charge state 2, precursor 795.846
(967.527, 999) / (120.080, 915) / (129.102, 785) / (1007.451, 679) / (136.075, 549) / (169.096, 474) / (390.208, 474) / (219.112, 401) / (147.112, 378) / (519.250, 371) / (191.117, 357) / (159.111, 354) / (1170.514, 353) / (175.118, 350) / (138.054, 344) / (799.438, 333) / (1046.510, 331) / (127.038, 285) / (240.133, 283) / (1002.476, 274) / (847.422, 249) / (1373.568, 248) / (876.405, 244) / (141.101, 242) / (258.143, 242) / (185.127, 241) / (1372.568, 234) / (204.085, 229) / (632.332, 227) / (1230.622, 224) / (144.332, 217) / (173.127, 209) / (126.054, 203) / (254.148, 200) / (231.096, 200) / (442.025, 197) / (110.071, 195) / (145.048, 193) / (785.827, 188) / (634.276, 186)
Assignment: FASDYC[Carbamidomethyl]NTIEGTGR
Est. probability: 99%
Molecular formula: C66H99N19O25S
Calculated monoisotopic mass: 1589.6780 Da
Share of listed intensity explained: 40%
Bonds covered: 8 of 13
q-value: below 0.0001
Protein: Dynamin-1-like protein (si:dkey-32e23.4, A0A671V925)
Fragment ions: 120.08 F immonium; 136.08 Y immonium; 175.12 y(1); 191.12 a(2); 219.11 b(2); 390.21 y(4); 519.25 y(5); 632.33 y(6); 847.42 y(8); 1007.45 y(9); 1170.51 y(10); 1372.57 y(12); 1373.57 y(12)+i

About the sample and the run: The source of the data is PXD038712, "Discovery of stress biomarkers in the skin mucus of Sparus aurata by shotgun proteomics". Taxon: Sparus aurata. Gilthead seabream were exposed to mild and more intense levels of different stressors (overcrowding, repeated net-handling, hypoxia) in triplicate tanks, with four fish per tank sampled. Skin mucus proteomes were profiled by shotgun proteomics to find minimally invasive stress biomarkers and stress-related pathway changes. Experimental condition: material: skin mucus; treatment: hypoxia. Peptides were generated by digestion with trypsin. Data were collected on Q Exactive.